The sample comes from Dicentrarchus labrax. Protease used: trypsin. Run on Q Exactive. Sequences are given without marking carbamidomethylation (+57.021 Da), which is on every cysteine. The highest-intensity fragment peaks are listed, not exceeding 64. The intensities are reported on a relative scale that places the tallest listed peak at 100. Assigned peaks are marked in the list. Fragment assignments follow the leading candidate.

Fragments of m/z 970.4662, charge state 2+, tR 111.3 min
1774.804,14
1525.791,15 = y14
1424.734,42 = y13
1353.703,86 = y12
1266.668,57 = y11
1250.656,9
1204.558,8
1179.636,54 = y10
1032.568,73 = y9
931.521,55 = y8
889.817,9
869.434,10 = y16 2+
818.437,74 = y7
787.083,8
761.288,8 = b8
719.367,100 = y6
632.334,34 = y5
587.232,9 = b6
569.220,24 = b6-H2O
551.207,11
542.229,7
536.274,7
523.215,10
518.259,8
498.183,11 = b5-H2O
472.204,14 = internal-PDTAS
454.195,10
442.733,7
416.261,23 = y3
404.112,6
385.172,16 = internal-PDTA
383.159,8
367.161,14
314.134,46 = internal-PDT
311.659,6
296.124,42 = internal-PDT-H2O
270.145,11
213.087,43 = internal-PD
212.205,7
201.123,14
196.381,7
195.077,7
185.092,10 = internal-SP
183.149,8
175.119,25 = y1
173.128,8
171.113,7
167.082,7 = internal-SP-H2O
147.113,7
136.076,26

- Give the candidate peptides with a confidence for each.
  DSPDTASSFTLVSSELQR
Confidence in the match: 99%
Also possible: none found

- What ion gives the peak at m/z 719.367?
  The peak at m/z 719.367 is the ion y6, which here means the last 6 residues (SSELQR), charge 1+.

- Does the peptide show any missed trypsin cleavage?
  No missed cleavages.

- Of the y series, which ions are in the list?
  y1, y3, y5, y6, y7, y8, y9, y10, y11, y12, y13, y14 and y16.